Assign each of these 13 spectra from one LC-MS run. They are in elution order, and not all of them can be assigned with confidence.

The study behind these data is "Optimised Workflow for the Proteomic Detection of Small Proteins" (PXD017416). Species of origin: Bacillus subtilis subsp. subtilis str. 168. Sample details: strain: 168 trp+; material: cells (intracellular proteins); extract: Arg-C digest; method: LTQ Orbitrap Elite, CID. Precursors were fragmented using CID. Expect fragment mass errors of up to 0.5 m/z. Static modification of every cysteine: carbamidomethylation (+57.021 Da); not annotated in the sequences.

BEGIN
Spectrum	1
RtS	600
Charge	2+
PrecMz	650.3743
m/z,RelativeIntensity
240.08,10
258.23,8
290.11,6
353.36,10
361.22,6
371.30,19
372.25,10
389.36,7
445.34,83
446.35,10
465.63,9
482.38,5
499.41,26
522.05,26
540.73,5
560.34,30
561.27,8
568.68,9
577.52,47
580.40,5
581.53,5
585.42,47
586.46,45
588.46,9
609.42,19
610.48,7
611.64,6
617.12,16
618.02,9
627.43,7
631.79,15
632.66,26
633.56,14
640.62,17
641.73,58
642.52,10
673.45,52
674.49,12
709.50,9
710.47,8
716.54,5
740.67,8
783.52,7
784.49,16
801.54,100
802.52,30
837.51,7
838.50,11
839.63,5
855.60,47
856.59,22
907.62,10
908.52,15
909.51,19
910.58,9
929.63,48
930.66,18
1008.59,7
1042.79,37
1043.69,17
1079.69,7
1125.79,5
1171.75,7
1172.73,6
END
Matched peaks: nothing assigned
Interpretation: unknown

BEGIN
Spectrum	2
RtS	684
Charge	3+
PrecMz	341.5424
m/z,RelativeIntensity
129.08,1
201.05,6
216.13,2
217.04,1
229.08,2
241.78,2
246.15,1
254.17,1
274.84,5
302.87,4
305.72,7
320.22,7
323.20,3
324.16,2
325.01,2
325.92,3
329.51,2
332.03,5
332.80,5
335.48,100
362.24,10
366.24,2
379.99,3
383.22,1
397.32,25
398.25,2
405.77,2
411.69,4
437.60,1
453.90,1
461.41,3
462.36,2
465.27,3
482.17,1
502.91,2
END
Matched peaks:
305.72,y5²⁺
362.24,y6²⁺
411.69,y7²⁺
201.05,b2
335.48,precursor-H2O³⁺
Interpretation: EAVLKVHAR
Posterior probability: 90%
Competing matches: nothing close
Elemental formula: C45H79N15O12; Theoretical neutral mass: 1021.6033 Da; Precursor mass error: +2.1 ppm; From protein: ATP-dependent zinc metalloprotease FtsH (ftsH, P37476)

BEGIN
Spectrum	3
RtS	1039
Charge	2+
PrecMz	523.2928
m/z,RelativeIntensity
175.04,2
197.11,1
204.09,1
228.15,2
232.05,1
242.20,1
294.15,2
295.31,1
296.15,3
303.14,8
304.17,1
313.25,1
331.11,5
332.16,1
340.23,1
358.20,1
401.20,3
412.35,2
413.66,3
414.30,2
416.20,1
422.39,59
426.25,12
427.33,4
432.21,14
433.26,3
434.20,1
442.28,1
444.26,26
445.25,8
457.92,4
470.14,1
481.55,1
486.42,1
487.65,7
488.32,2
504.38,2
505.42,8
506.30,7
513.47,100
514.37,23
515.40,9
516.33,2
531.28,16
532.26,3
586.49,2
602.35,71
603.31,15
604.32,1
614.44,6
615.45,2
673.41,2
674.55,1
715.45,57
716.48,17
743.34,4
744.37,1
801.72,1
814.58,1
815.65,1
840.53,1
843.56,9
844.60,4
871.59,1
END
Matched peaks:
432.21,y4
531.28,y5
602.35,y6
715.45,y7
843.56,y8
422.39,y8²⁺
331.11,b3
444.26,b4
614.44,b6
743.34,b7
426.25,b4-H2O
433.26,y4+i
445.25,b4+i
532.26,y5+i
603.31,y6+i
615.45,b6+i
716.48,y7+i
744.37,b7+i
844.60,y8+i
Interpretation: AMKLAVEAGR
Posterior probability: 99%
Competing matches: nothing close
Elemental formula: C44H80N14O13S; Theoretical neutral mass: 1044.5750 Da; Precursor mass error: -3.8 ppm; From protein: Thiazole synthase (thiG, O31618)

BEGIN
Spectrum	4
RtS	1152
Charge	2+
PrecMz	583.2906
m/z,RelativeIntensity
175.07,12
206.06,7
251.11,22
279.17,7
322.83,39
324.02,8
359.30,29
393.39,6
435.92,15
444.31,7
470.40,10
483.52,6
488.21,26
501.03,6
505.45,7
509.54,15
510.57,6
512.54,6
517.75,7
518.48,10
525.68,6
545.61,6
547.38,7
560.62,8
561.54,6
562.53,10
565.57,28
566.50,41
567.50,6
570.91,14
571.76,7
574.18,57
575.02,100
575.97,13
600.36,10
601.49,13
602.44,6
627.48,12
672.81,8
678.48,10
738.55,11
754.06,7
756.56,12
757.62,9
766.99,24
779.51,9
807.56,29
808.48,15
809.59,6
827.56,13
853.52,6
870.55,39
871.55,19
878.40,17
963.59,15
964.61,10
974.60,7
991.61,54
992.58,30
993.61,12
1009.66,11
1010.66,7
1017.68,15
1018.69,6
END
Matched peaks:
175.07,y1
359.30,y3
488.21,y4
322.83,y5²⁺
444.31,y7²⁺
517.75,y8²⁺
279.17,b2
393.39,b3
678.48,b5
807.56,b6
878.40,b7
991.61,b8
470.40,y4-H2O
627.48,y5-NH3
974.60,b8-NH3
251.11,a2
574.18,precursor-H2O²⁺
808.48,b6+i
992.58,b8+i
Interpretation: MFNEREALR
Posterior probability: 95%
Competing matches: nothing close
Elemental formula: C49H80N16O15S; Theoretical neutral mass: 1164.5710 Da; Precursor mass error: -3.7 ppm; From protein: Repressor Rok (rok, O34857)

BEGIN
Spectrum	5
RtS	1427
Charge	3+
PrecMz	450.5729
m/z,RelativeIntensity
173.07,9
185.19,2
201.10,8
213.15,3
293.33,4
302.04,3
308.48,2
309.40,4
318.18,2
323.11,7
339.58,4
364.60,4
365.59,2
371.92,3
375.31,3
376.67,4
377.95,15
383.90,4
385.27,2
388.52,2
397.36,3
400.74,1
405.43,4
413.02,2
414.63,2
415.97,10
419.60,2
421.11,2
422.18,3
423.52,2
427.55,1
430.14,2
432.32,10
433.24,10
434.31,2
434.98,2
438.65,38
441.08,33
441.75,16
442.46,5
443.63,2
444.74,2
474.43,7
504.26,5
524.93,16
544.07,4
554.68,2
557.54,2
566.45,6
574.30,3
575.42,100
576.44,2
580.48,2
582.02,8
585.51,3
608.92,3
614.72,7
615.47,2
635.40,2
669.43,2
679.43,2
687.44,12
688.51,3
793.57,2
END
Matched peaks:
504.26,y4
438.65,y7²⁺
524.93,y9²⁺
575.42,y10²⁺
201.10,b2
377.95,y10-H2O³⁺
385.27,b4-H2O
173.07,a2
Interpretation: SLTTAKIMEEAR
Posterior probability: 98%
Competing matches: nothing close
Elemental formula: C56H100N16O20S; Theoretical neutral mass: 1348.7021 Da; Precursor mass error: -3.8 ppm; From protein: scyllo-inositol 2-dehydrogenase (NADP(+)) IolU (iolU, O05265)

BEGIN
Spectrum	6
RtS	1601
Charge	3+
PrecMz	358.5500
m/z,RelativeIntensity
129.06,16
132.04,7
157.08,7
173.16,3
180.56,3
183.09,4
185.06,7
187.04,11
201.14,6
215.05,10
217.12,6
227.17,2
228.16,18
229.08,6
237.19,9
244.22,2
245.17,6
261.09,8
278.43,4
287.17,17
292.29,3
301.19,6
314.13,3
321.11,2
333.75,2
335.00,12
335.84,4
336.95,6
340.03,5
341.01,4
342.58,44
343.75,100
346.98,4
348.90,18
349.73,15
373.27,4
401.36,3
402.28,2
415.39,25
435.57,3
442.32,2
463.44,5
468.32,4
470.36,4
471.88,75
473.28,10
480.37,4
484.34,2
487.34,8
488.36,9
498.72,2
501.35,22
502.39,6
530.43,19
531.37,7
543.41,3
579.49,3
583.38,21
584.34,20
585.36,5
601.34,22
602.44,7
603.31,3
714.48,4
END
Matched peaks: nothing assigned
Interpretation: unassigned

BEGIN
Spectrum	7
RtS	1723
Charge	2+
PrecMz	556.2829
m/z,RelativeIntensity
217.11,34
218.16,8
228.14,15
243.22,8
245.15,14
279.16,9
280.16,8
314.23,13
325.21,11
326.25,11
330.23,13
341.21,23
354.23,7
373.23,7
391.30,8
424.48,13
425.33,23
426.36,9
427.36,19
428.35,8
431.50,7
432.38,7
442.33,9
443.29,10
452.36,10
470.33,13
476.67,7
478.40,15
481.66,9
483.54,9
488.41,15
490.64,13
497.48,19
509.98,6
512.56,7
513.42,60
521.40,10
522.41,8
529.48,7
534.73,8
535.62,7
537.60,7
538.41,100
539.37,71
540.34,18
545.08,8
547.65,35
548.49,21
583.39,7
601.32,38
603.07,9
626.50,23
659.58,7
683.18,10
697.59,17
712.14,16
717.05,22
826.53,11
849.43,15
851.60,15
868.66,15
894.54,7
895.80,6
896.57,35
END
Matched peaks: nothing assigned
Interpretation: not identified

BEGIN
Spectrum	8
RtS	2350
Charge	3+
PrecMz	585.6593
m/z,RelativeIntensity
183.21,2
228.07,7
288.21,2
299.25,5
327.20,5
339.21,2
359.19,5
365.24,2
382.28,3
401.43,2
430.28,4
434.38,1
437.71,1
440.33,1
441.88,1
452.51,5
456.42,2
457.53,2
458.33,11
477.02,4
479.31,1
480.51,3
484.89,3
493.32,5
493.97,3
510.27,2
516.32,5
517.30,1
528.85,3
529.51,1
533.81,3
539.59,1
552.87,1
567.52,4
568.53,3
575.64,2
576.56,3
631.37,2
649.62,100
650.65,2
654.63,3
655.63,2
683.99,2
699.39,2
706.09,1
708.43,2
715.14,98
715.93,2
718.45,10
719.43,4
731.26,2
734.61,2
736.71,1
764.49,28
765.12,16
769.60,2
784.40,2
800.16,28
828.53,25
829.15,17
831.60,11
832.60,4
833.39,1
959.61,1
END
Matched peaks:
288.21,y2
528.85,y9²⁺
649.62,y12²⁺
715.14,y13²⁺
764.49,y14²⁺
800.16,y15²⁺
828.53,y16²⁺
228.07,b3
327.20,b4
458.33,b5
699.39,b8
430.28,a5
Interpretation: VGAVMPSGLVIKDAELR
Posterior probability: 90%
Competing matches: nothing close
Elemental formula: C77H135N21O23S; Theoretical neutral mass: 1753.9760 Da; Precursor mass error: -11.4 ppm; From protein: Putative tRNA-binding protein YtpR (ytpR, O34943)

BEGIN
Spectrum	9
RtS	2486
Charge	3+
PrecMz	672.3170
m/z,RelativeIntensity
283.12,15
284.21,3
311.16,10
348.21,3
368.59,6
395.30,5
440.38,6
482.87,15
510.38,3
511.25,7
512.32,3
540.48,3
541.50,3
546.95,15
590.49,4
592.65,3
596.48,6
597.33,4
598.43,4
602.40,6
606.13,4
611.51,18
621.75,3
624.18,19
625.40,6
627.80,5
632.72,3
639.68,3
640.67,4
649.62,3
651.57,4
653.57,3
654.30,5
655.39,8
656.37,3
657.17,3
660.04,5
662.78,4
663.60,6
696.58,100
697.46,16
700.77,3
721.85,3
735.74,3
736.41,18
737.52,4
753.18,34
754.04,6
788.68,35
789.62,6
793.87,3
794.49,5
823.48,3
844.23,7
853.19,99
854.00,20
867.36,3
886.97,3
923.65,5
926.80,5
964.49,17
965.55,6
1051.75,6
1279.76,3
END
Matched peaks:
395.30,y3
510.38,y4
736.41,y6
867.36,y7
964.49,y8
482.87,y8²⁺
546.95,y9²⁺
611.51,y10²⁺
696.58,y12²⁺
753.18,y13²⁺
788.68,y14²⁺
853.19,y15²⁺
311.16,b2
511.25,b4
624.18,b5
794.49,b7
1279.76,b11
283.12,a2
737.52,y6+i
965.55,y8+i
Interpretation: YFEALGLEKPMPEDGYR
Posterior probability: 99%
Competing matches: nothing close
Elemental formula: C92H135N21O28S; Theoretical neutral mass: 2013.9506 Da; Precursor mass error: -10.6 ppm; From protein: Arginine--tRNA ligase (argS, P46906)

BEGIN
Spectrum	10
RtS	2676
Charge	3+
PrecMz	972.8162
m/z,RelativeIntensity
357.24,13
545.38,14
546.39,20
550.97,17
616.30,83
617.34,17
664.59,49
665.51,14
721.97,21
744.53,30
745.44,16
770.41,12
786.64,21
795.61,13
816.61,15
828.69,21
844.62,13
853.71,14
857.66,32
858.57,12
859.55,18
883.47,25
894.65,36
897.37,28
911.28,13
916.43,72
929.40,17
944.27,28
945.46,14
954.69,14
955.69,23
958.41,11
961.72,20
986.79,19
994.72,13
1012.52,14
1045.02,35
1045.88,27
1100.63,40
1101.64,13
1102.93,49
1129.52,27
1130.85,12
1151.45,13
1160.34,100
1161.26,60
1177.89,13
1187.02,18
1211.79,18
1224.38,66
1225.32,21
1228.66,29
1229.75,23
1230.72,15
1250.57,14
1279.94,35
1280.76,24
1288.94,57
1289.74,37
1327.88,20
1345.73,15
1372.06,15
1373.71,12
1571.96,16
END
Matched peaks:
545.38,y4
616.30,y5
744.53,y6
857.66,y7
986.79,y8
1100.63,y9
550.97,y9²⁺
1228.66,y10
1327.88,y11
721.97,y12²⁺
1571.96,y13
894.65,y15²⁺
944.27,y16²⁺
994.72,y17²⁺
1045.02,y18²⁺
1102.93,y19²⁺
1160.34,y20²⁺
1224.38,y21²⁺
816.61,y21³⁺
1288.94,y22²⁺
859.55,y22³⁺
897.37,y23³⁺
1373.71,y24²⁺
916.43,y24³⁺
357.24,b7²⁺
929.40,b9
1129.52,b11
1345.73,b13
795.61,b15²⁺
1187.02,b22²⁺
1372.06,b25²⁺
1012.52,b10-H2O
664.59,y11²⁺ or b13-H2O²⁺
786.64,y13²⁺ or b15-H2O²⁺
617.34,y5+i
745.44,y6+i
858.57,y7+i
1101.64,y9+i
1229.75,y10+i
Interpretation: GLGIEKDDTTVTDEDVQNELKALQER
Posterior probability: 99%
Competing matches: nothing close
Elemental formula: C121H202N34O49; Theoretical neutral mass: 2915.4360 Da; Precursor mass error: -3.2 ppm; From protein: Trigger factor (tig, P80698)

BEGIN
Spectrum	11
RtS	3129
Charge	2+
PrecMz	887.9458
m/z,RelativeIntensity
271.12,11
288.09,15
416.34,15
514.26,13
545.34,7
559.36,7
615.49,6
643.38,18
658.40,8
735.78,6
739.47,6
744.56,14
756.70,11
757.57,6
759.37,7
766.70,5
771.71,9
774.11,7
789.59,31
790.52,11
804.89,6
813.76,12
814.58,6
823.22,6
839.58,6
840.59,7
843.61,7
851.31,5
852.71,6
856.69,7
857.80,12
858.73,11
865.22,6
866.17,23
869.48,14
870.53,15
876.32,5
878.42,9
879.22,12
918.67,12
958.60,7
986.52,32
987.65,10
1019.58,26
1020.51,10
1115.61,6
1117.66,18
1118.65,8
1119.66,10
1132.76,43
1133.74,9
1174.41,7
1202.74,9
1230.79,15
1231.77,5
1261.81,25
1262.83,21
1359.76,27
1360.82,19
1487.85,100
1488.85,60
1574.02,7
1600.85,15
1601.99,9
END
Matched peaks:
416.34,y3
545.34,y4
658.40,y5
789.59,y6
918.67,y7
1019.58,y8
1132.76,y9
1261.81,y10
1487.85,y12
514.26,b4
643.38,b5
986.52,b8
1117.66,b9
559.36,b9²⁺
1230.79,b10
1359.76,b11
1600.85,b13
1115.61,y9-NH3
813.76,y13-H2O²⁺
739.47,b6-NH3
839.58,b7-H2O
840.59,b7-NH3
615.49,a5
958.60,a8
1202.74,a10
744.56,y12²⁺ or b12²⁺
879.22,precursor-H2O²⁺
790.52,y6+i
987.65,b8+i
1020.51,y8+i
1118.65,b9+i
1133.74,y9+i
1231.77,b10+i
1262.83,y10+i
1360.82,b11+i
1488.85,y12+i
1601.99,b13+i
Interpretation: MRPEEITEMIEQLR
Posterior probability: 99%
Competing matches: nothing close
Elemental formula: C74H127N21O25S2; Theoretical neutral mass: 1773.8753 Da; Precursor mass error: +1.0 ppm; From protein: Uncharacterized protein YkzS (ykzS, C0H405)

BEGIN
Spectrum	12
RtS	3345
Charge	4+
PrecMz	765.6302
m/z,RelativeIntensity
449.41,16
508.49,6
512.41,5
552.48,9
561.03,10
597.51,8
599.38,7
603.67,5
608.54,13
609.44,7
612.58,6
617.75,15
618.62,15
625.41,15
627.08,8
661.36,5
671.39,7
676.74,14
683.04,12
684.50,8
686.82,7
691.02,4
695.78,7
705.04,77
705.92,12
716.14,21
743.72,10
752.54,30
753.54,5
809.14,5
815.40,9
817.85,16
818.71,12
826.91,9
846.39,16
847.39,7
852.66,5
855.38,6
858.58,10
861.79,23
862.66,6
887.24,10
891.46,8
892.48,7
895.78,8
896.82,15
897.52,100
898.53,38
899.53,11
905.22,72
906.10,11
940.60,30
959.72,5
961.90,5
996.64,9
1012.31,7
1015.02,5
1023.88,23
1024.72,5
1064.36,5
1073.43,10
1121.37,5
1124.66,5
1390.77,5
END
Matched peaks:
671.39,y5
897.52,y7
449.41,y7²⁺
996.64,y8
1124.66,y9
705.04,y12²⁺
861.79,y15²⁺
905.22,y16²⁺
1012.31,y18²⁺
815.40,y21³⁺
826.91,b14²⁺
1390.77,y12-H2O
752.54,y13-H2O²⁺
599.38,b5-H2O
846.39,b15-NH3²⁺ or b15-H2O²⁺
896.82,y23³⁺ or y16-NH3²⁺
898.53,y7+i
Interpretation: QLMDEYEKTLSSIIGVQQVPEEETHR
Posterior probability: 99%
Competing matches: nothing close
Elemental formula: C131H211N35O47S; Theoretical neutral mass: 3058.4917 Da; Precursor mass error: -0.0 ppm; From protein: UTP--glucose-1-phosphate uridylyltransferase (gtaB, Q05852)

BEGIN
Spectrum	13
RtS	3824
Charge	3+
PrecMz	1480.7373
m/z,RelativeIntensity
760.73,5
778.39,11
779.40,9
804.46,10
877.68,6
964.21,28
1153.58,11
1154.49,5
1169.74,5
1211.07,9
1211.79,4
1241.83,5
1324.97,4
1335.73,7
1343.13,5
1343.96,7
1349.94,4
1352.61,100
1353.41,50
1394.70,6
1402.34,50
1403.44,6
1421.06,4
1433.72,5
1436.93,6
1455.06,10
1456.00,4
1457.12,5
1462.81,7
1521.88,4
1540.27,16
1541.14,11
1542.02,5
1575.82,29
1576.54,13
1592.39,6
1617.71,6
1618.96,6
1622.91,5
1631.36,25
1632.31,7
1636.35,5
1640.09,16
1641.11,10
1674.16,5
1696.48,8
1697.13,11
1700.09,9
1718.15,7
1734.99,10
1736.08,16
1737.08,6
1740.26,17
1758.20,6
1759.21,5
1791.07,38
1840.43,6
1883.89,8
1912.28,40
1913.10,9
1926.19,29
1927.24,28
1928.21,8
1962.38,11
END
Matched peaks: nothing assigned
Interpretation: unidentified